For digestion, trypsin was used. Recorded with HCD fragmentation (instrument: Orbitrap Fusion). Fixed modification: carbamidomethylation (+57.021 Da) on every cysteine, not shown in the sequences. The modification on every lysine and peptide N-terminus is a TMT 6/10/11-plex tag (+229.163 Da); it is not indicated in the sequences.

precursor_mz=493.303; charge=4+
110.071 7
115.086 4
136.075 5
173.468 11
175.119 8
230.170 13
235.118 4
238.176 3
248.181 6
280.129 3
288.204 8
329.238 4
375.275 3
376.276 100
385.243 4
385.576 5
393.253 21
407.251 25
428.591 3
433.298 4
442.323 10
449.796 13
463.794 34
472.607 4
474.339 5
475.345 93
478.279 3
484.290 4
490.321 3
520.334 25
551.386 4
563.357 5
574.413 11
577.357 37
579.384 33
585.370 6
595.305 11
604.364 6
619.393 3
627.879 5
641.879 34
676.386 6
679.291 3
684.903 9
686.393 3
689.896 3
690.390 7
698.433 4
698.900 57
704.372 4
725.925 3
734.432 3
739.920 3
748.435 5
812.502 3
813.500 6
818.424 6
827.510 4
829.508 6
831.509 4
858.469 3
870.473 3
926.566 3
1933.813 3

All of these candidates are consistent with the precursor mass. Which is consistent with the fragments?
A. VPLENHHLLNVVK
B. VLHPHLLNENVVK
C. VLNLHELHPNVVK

B, namely VLHPHLLNENVVK. Looking at matched b and y ions, we get 8 for A, 16 for B and 10 for C.

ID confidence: 99%
Peak annotations: 110.071 (imm H) | 230.170 (tag ion) | 235.118 (internal HP) | 238.176 (y(2)++) | 329.238 (b(1)) | 376.276 (y(1)) | 385.243 (b(8)+++) | 385.576 (b(8)+++ M+1) | 407.251 (b(5)++) | 442.323 (b(2)) | 463.794 (b(6)++) | 475.345 (y(2)) | 478.279 (internal HLLN) | 520.334 (b(7)++) | 551.386 (a(3)) | 574.413 (y(3)) | 577.357 (b(8)++) | 579.384 (b(3)) | 641.879 (b(9)++) | 689.896 (b(10)-H2O++) | 690.390 (b(10)-NH3++) | 698.900 (b(10)++) | 704.372 (internal PHLLNE) | 739.920 (b(11)-NH3++) | 748.435 (b(11)++) | 813.500 (b(5))